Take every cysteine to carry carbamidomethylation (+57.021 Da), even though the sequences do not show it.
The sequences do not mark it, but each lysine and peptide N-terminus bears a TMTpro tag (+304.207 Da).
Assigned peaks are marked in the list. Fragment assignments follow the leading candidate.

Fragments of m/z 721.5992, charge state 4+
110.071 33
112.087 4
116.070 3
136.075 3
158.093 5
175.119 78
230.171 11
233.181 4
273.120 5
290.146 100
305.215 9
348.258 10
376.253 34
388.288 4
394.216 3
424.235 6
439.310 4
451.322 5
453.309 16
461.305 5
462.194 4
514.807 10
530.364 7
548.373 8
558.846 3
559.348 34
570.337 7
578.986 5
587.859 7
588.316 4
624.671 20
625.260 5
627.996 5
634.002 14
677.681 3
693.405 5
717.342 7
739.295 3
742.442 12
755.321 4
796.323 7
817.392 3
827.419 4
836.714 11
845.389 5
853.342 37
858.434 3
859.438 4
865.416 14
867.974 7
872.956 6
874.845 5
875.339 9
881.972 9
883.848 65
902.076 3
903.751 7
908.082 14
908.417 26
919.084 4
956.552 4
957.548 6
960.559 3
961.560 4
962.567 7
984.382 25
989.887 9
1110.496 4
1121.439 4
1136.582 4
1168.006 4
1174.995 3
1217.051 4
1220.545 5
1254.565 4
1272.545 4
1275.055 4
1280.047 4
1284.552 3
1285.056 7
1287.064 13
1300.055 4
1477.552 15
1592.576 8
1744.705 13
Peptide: not identified
Measured neutral mass: 2882.368 Da

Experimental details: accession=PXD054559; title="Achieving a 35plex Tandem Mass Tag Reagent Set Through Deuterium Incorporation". Species of origin: Homo sapiens. Recorded for this sample: material: cells. Enzyme used for proteolysis: trypsin. Which fragmentation method? HCD.